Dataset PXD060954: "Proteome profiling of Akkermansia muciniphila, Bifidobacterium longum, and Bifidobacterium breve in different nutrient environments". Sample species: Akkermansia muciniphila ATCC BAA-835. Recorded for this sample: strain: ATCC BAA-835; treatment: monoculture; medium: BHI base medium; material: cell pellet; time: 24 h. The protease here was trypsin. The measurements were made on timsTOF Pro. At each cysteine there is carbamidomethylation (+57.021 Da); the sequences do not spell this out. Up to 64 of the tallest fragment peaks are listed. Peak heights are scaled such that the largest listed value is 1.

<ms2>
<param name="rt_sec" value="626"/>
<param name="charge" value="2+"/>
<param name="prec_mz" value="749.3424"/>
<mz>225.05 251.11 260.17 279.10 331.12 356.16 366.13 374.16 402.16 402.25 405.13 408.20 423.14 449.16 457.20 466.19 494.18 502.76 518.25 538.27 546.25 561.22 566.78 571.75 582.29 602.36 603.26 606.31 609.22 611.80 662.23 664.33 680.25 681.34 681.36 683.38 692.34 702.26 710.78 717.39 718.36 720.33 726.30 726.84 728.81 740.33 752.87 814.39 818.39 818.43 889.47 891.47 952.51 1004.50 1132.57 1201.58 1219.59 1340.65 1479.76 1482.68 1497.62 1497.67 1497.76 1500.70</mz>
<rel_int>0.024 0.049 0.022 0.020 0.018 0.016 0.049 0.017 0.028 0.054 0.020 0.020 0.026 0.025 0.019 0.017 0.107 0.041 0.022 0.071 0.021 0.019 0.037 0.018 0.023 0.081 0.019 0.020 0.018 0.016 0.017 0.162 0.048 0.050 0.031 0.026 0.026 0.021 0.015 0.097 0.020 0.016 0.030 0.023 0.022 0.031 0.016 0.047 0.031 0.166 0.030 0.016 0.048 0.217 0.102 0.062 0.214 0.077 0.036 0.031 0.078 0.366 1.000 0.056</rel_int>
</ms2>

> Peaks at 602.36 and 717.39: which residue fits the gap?
Observed difference: 115.03. Matching residue: aspartate (D). Residue mass: 115.03.

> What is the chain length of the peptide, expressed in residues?
Length: 14 residues.

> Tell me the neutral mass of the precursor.
1496.670 Da = 2 × (m/z − 1.00728).

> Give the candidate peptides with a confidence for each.
DYSGAN(+0.98)ATDTVVQR [99%]

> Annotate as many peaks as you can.
y3 402.25
y5 602.36
y6 717.39
y7 818.43
y8 889.47
y9 1004.50
y9++ 502.76
y10++ 538.27
y11 1132.57
y11++ 566.78
y12 1219.59
b2 279.10
b3 366.13
b5 494.18
b6 609.22
b7 680.25
y12-H2O 1201.58
b4-H2O 405.13
b7-H2O 662.23
a2 251.11
a5 466.19
precursor-H2O++ 740.33
precursor 1497.67
internal-SGAN(+0.98) 331.12

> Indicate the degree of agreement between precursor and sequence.
That is an error of -2.7 ppm, since the calculated m/z is 749.3444.

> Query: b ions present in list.
b2, b3, b5, b6 and b7.

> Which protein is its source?
TonB-dependent receptor (Amuc_0336, B2UMW9), residues 450 to 463.

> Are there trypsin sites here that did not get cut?
No site was missed.